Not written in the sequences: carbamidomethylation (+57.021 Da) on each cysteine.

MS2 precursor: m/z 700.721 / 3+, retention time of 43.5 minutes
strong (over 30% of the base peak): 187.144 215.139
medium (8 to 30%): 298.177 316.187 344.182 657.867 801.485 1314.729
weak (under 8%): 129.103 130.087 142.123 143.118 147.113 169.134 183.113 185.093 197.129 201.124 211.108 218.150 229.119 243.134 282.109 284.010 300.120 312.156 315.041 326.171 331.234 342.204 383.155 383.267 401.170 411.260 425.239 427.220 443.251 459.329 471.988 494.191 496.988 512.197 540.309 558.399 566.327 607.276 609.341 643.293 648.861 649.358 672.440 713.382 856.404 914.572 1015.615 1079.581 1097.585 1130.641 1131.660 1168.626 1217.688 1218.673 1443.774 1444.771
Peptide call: TITLEVEPSDTIENVKAKI
P(correct): 99%
Neutral mass: 2099.141 Da; Residues the ladder does not order: T1-I2, L4-V6, A17-I19
What each peak is:
- 187.144: a2
- 215.139: b2
- 657.867: y12²⁺
- 1314.729: y12
- 298.177: b3-H2O
- 344.182: int. TLE
- 801.485: y7
- 316.187: b3
- 243.134: int. LE
- 713.382: y13-H2O²⁺
- 201.124: int. EV-CO
- 672.440: y6
- 459.329: y4
- 229.119: int. EV
- 331.234: y3
- 1015.615: y9
- 300.120: int. PSD
- 211.108: int. EV-H2O
- 326.171: int. VEP
- 197.129: b2-H2O
- 914.572: y8
- 443.251: int. TLEV
- 649.358: y12-NH3²⁺
- 648.861: y12-H2O²⁺
- 401.170: int. PSDT
- 558.399: y5
- 1130.641: y10
- 411.260: b4-H2O
- 282.109: int. PSD-H2O
- 342.204: int. LEV
- 1444.771: y13 M+1
- 540.309: b5-H2O
- 1443.774: y13
- 609.341: y11²⁺
- 643.293: int. PSDTIE
- 185.093: int. PS

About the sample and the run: Organism(s): Homo sapiens. Note that fragmentation was by HCD.